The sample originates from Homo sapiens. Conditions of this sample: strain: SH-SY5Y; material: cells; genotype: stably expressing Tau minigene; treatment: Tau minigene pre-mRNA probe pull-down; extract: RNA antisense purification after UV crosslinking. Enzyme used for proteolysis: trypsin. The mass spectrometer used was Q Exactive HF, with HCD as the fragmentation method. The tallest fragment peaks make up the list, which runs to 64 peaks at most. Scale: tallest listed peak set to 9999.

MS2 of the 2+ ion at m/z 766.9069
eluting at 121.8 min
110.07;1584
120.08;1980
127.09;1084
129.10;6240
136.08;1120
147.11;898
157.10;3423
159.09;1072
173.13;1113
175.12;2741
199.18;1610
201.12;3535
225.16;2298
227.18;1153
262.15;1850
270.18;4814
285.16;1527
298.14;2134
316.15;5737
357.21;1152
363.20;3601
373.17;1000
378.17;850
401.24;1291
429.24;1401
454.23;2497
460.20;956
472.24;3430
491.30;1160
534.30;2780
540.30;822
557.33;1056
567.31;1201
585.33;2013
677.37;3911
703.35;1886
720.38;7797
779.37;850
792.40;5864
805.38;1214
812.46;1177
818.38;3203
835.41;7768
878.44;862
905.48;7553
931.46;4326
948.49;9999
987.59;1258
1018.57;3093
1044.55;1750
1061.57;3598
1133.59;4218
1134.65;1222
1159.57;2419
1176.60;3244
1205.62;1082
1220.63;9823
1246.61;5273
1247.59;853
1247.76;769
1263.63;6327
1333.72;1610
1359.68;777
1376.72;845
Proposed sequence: GVISDILDWK(carb)TSR - fairly high, 90%
Mods: carbamylation on K10 | Precursor error: -0.1 ppm | Intensity explained: 65% | Species: Homo sapiens | Residues whose order the peaks leave open: G1-V2
Assignments:
mz,ion
175.12,y_1
262.15,y_2
363.20,y_3
534.30,y_4
720.38,y_5
835.41,y_6
948.49,y_7
1061.57,y_8
1176.60,y_9
1263.63,y_10
1376.72,y_11
157.10,b_2
270.18,b_3
357.21,b_4
472.24,b_5
585.33,b_6
703.35,y_5-NH3
818.38,y_6-NH3
931.46,y_7-NH3
1044.55,y_8-NH3
1159.57,y_9-NH3
1246.61,y_10-NH3
1359.68,y_11-NH3
454.23,b_5-H2O
567.31,b_6-H2O
129.10,a_2
557.33,a_6
173.13,int IS-CO
199.18,int IL-CO
201.12,int IS
227.18,int IL
298.14,int ISD-H2O
316.15,int ISD
429.24,int ISDI
159.09,imm W